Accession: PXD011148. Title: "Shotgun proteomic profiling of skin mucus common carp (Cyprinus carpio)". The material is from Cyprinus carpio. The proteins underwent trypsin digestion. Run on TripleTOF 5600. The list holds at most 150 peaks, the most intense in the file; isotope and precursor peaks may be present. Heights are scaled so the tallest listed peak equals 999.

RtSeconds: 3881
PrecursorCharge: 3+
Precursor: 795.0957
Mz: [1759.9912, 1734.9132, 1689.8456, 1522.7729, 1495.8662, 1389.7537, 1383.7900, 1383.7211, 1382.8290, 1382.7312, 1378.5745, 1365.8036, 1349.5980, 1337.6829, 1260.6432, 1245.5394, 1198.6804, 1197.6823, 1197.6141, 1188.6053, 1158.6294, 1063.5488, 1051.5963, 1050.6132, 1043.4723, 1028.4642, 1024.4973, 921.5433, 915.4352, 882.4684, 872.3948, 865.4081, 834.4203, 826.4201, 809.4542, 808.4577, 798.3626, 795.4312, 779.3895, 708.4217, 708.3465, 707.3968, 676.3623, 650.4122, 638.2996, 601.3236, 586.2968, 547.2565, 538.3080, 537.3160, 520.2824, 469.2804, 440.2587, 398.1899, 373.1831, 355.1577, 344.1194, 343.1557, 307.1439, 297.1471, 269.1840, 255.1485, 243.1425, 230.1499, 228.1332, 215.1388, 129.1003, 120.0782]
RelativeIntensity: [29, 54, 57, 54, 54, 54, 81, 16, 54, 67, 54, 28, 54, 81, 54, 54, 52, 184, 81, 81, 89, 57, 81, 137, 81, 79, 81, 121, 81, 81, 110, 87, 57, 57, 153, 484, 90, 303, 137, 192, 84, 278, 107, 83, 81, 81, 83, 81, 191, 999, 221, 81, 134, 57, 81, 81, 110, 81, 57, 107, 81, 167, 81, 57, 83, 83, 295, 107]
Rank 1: AMTKDNNLLGKFELTGIPPAPR, 90%
Modifications: none
Chemical formula: C106H175N29O31S
Calculated mass: 2382.2730 Da
Matched intensity: 39%
Bonds covered: 9 of 21
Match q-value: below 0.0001
Observed mass: 2382.265 Da
Order taken from the database: A1-D5, N6-L8, L9-K11, T15-G16, P19-R22
Interpreted peaks: 440.26 [y4], 537.32 [y5], 650.41 [y6], 808.46 [y8], 921.54 [y9], 1050.61 [y10], 1197.68 [y11], 1495.87 [y14], 547.26 [b5], 255.15 [y2-NH3], 520.28 [y5-NH3], 344.12 [internal DNN], 120.08 [immonium F], 809.45 [y8 isotope], 1198.68 [y11 isotope]